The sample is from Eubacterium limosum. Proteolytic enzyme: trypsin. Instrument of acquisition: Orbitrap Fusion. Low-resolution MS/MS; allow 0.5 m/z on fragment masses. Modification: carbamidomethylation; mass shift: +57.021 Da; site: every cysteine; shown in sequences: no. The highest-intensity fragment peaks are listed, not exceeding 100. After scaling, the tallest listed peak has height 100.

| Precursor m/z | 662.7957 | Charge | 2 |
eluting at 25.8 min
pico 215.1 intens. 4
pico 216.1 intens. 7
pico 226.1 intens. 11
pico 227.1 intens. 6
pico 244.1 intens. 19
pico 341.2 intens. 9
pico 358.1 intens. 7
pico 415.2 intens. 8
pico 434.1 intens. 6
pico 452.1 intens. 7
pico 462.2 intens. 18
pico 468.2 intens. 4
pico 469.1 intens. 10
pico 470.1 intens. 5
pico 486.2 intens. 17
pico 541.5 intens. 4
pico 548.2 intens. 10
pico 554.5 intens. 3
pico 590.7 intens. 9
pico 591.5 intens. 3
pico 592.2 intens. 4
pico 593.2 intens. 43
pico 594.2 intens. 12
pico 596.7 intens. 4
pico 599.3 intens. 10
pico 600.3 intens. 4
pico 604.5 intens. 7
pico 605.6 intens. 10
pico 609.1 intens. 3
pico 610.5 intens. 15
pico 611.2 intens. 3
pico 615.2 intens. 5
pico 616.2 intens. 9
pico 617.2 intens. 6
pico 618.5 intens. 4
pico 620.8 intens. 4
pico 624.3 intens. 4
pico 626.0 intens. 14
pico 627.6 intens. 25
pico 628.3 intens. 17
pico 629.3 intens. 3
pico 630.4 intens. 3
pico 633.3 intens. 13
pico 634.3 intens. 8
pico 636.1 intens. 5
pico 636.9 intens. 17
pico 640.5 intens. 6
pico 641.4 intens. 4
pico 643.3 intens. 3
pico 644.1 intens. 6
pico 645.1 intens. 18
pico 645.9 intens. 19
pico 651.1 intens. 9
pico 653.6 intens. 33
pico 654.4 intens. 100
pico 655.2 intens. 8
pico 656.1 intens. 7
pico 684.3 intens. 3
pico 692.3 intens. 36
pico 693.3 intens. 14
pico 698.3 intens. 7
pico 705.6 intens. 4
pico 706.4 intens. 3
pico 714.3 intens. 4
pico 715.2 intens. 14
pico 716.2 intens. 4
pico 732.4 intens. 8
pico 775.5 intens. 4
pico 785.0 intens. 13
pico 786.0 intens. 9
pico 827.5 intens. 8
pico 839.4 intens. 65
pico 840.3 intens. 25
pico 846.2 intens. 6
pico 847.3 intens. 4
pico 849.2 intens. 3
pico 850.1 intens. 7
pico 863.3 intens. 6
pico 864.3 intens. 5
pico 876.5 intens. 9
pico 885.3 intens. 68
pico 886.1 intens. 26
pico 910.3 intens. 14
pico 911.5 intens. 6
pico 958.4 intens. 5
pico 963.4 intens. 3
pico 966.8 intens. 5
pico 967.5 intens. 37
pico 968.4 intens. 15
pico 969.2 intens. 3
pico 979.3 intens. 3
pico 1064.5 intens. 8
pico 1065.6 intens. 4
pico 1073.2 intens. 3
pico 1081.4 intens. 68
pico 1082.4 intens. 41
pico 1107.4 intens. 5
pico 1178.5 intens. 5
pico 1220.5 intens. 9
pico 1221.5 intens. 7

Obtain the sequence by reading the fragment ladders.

The 2+ precursor ion, m/z 662.7957, has neutral mass 1323.577 Da.

Reading the y ions from the C-terminus, with water plus a proton (19.018) as the start:
y(n) 462.2: +443.2 = an unassigned stretch
y(n) 593.2: +131.0 = M
y(n) 692.3: +99.1 = V
y(n) 839.4: +147.1 = F
y(n) 910.3: +70.9 = A
y(n) 967.5: +57.2 = G
y(n) 1081.4: +113.9 = N
What remains between the final y ion and the whole peptide (MH+)? 243.2 = possibly D + K/Q, or E + N, or G + W, or R + S

Reading the b ions from the N-terminus, with a proton (1.007) as the start:
b2 244.1: +243.1 = possibly D + K/Q, or E + N, or G + W, or R + S
b3 358.1: +114.0 = N
b4 415.2: +57.1 = G
b5 486.2: +71.0 = A
b6 633.3: +147.1 = F
b7 732.4: +99.1 = V
b8 863.3: +130.9 = M
b10 1107.4: +244.1 = possibly D + E, or F + P, or L/I + M, or M(+15.99) + P
b11 1178.5: +71.1 = A
Gap between the last b ion and the whole peptide (MH+, less water): 128.1 = K/Q

So far the sequence reads <gap 243.1>NGAFVM<gap 244.1>A(K/Q), with masses in place of the unread parts.

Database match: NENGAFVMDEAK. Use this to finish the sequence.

Gap 243.1 -> NE (243.086)
Gap 244.1 -> DE (244.070)
Total: 1323.577 Da calculated, 1323.577 Da from the precursor.

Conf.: very high
Fragment ions: 216.1 a2, 226.1 b2-18, 244.1 b2, 341.2 b3-17, 358.1 b3, 415.2 b4, 462.2 y4, 468.2 b5-18, 469.1 b5-17, 486.2 b5, 593.2 y5, 594.2 y5 13C, 615.2 b6-18, 616.2 b6-17, 633.3 b6, 653.6 parent-18^2, 692.3 y6, 693.3 y6 13C, 714.3 b7-18, 715.2 b7-17, 716.2 b7-17 13C, 732.4 b7, 839.4 y7, 840.3 y7 13C, 846.2 b8-17, 847.3 b8-17 13C, 863.3 b8, 910.3 y8, 911.5 y8 13C, 967.5 y9, 968.4 y9 13C, 1064.5 y10-17, 1065.6 y10-17 13C, 1081.4 y10, 1082.4 y10 13C, 1107.4 b10, 1178.5 b11